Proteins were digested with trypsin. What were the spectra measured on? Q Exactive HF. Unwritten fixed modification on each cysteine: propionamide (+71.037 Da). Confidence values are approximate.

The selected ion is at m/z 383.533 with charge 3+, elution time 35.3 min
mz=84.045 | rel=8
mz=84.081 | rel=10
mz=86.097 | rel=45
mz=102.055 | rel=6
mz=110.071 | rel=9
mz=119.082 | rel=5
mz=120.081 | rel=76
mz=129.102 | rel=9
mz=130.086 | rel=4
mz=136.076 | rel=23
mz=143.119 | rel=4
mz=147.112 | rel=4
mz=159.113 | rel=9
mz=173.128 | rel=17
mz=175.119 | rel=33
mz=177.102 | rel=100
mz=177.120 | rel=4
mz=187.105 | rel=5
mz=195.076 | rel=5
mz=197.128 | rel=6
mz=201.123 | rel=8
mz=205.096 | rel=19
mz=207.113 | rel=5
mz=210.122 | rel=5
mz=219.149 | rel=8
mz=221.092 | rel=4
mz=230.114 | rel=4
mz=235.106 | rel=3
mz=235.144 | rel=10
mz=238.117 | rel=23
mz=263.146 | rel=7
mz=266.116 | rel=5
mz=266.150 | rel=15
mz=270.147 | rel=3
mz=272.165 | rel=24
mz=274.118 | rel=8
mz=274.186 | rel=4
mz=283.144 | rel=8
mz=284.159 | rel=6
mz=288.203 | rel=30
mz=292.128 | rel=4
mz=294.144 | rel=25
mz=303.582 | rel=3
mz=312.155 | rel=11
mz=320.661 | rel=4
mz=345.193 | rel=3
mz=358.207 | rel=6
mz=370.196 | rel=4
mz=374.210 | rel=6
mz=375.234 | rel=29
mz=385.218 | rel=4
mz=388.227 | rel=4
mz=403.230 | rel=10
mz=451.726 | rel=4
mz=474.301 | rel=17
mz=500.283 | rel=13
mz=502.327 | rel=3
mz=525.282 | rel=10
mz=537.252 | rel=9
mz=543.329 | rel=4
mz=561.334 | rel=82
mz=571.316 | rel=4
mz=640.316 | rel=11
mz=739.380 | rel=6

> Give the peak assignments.
Imm-F: 120.081
y1: 175.119
Imm-Y: 136.076
y5: 640.316
y4: 525.282
Imm-H: 110.071
a2: 219.149
y4(2+): 263.146
y6: 739.380
y5(2+): 320.661
y6(2+): 370.196
y7(2+): 451.726
y3: 388.227

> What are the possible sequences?
VFYVDHVNR
Chance of being right: 99%
Another precursor seems to contribute: GFSVTVR (2+, m/z 383.22): b2 205.096, y2 274.186, b3 292.128, y3 375.234, y4 474.301, y5 561.334